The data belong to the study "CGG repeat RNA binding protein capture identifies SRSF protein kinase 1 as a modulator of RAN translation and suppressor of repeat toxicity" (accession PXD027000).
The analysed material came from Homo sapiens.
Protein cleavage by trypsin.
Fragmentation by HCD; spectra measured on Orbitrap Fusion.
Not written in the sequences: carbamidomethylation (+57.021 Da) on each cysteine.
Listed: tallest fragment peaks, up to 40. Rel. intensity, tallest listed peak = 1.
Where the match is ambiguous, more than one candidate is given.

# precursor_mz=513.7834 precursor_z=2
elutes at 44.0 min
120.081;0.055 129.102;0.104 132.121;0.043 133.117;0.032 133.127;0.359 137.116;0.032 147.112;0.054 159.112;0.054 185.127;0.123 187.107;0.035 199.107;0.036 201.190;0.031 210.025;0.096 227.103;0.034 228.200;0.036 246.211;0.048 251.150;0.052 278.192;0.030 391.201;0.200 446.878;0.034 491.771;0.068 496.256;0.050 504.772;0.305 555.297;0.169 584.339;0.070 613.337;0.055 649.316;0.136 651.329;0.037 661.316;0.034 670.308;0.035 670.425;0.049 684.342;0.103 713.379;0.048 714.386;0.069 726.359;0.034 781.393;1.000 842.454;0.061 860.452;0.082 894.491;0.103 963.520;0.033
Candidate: R[Label:13C(6)15N(4)]FEGLTQR[Label:13C(6)15N(4)] (confident)
PTMs: a heavy SILAC label on R1 and a heavy SILAC label on R8 | Calculated monoisotopic mass: 1025.5521 Da | Precursor mass error: +0.1 ppm | Bonds covered: 6 of 7 | Protein: Serine/threonine-protein kinase 38-like (STK38L, Q9Y2H1) | Residues: 445-452 | Measured neutral mass: 1025.552 Da | Residues whose order the peaks leave open: G4-L5
Fragment annotation:
- 120.081: immonium F
- 185.127: y1
- 504.772: precursor-18^2
- 584.339: y5
- 613.337: b5
- 713.379: y6
- 714.386: b6
- 842.454: b7
- 860.452: y7